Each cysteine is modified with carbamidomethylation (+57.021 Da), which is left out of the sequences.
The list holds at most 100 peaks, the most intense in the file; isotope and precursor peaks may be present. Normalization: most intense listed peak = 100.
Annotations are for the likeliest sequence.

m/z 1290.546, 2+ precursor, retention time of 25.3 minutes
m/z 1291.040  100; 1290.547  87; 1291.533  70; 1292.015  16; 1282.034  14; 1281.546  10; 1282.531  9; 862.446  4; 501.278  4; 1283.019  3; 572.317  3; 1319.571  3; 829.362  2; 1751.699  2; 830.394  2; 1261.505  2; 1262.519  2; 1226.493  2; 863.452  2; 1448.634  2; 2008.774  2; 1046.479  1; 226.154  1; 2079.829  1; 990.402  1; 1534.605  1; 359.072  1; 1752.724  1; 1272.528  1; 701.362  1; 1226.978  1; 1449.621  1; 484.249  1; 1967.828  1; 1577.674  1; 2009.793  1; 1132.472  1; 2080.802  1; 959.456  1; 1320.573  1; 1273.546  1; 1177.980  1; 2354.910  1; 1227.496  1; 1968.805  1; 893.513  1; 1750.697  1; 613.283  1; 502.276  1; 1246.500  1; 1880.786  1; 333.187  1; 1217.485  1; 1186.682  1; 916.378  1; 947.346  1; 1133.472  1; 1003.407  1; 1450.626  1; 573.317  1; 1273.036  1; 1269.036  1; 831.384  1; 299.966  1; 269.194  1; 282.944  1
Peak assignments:
y3 +GTR	333.19
y5 +PA	501.28
y6 +A	572.32
y7 +E	701.36
y8 +E	830.39
y9 +E	959.46
y10 +S	1046.48
y13 +GSE	1319.57
y14 +E	1448.63
y15 +E	1577.67
y17 +SS	1751.70
y18 +E	1880.79
y19 +S	1967.83
y22 +EEE	2354.91
y22(2+)	1177.98
y23(2+) +P	1226.49
b2 +KP	226.15
b4 +EE	484.25
b5 +E	613.28
b7 +SE	829.36
b8 +S	916.38
b9 +S	1003.41
b10 +E	1132.47
b11 +E	1261.51
b14 +GSE	1534.61
b16 +SE	1750.70
b18 +EE	2008.77
b19 +A	2079.83
y23-H2O(2+)	1217.49
p-H2O(2+)	1281.55
p(2+)	1290.55
y5 isotope	502.28
y6 isotope	573.32
b10 isotope	1133.47
b11 isotope	1262.52
p(2+) isotope	1291.04
p(2+) 2nd isotope	1291.53
y13 isotope	1320.57
b18 isotope	2009.79
What it could be:
1. KPEEESESSEEGSESEEEAPAGTR - confident, 99%
Modified residues: none | Calculated mass: 2579.0631 Da | Explained intensity: 83% | Bond coverage: 17 of 23 | From protein: Treacle protein (TCOF1, Q13428) | Residues: 265-288 | Taxon: Homo sapiens | Order taken from the database: G12-E14, P20-A21, G22-R24

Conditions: In terms of species, the sample is from Homo sapiens. Conditions of this sample: strain: HEK293T; material: cells. The protease here was trypsin. Precursor fragmentation: HCD.